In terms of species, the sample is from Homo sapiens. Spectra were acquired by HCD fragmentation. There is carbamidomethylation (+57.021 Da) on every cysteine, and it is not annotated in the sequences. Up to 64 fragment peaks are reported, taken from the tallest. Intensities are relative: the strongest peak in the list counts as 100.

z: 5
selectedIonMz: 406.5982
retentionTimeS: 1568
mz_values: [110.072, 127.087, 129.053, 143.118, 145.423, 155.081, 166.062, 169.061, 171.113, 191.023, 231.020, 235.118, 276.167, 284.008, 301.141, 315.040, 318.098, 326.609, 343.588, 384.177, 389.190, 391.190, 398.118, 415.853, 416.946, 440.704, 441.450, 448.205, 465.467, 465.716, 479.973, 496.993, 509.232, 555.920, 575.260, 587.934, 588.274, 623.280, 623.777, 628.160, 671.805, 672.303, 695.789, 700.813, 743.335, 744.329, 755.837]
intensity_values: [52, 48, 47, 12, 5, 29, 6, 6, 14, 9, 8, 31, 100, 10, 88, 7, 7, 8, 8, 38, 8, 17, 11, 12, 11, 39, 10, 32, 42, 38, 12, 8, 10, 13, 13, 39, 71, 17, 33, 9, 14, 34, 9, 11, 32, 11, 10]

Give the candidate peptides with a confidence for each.
LGPPHQGPPMHHASGHDTR [secure]

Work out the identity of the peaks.
110.072 immonium H | 143.118 a2 | 171.113 b2 | 276.167 y2 | 389.190 internal GPPH | 391.190 y3 | 415.853 y11³⁺ | 440.704 y8²⁺ | 448.205 y12³⁺ | 509.232 y9²⁺ | 587.934 y16³⁺ | 588.274 y16³⁺+i | 623.280 y11²⁺ | 671.805 y12²⁺ | 672.303 y6 | 743.335 y7 | 755.837 y14-NH3²⁺

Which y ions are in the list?
y2, y3, y6, y7, y8, y9, y11, y12 and y16.